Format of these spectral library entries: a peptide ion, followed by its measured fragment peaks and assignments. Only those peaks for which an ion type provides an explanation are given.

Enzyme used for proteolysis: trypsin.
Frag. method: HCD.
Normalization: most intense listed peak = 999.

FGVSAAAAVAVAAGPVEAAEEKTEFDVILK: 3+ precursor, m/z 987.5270
```text
  205.097 <148> <b2>
  214.120 <116> <AAA internal>
  242.150 <399> <AAV internal>
  260.197 <158> <y2>
  285.155 <108> <AAAA internal>
  297.156 <102> <AAGP internal>
  301.151 <81> <SAAA internal>
  313.186 <304> <AAAV internal>
  341.220 <109> <AVAV internal>
  391.198 <88> <b4>
  472.353 <94> <y4>
  533.272 <135> <b6>
  586.293 <91> <b7-H2O>
  604.308 <266> <b7>
  657.338 <254> <b8-H2O>
  675.342 <442> <b8>
  774.412 <328> <b9>
  845.443 <265> <b10>
  846.469 <88> <y7-NH3>
  937.993 <619> <y17(2+)>
  938.495 <999> <y29(3+)>
  944.514 <101> <b11>
  973.496 <568> <y18(2+)>
  1009.023 <651> <y19(2+)>
  1058.556 <473> <y20(2+)>
  1059.063 <932> <y20(2+)+i>
  1092.632 <135> <y9>
  1094.079 <757> <y21(2+)>
  1143.621 <579> <b14>
  1179.128 <265> <y23(2+)>
  1250.172 <272> <y25(2+)>
  1421.740 <150> <y12>
  1621.820 <120> <y14>
```
Posterior probability: 0.99